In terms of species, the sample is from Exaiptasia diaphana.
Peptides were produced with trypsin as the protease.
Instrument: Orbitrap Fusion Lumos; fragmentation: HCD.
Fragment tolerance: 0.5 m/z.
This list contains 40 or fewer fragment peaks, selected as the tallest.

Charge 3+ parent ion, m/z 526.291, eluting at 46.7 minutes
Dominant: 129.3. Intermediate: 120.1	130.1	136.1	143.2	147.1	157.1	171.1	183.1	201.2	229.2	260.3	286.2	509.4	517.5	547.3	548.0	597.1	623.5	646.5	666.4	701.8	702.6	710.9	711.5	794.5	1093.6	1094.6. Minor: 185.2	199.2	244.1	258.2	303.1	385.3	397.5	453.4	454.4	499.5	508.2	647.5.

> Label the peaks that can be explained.
147.1 is y1 +K, 260.3 is y2 +L, 666.4 is y5 +NEY, 794.5 is y6 +K, 454.4 is y7²⁺ +L, 1093.6 is y9 +GE, 547.3 is y9²⁺, 597.1 is y10²⁺ +V, 646.5 is y11²⁺ +V, 710.9 is y12²⁺ +E, 157.1 is b2 +GV, 286.2 is b3 +E, 385.3 is b4 +V, 258.2 is a3, 129.3 is a2 or y1-H2O, 136.1 is Imm-Y, 1094.6 is y9 iso1

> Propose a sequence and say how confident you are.
GVEVVGELKNEYLK
Confidence in the match: 99%

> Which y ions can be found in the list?
y1, y2, y5, y6, y7, y9, y10, y11 and y12.

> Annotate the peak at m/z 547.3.
The ion observed at m/z 547.3 is y9²⁺. It represents the last 9 residues (GELKNEYLK), charge 2+.

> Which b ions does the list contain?
b2, b3 and b4.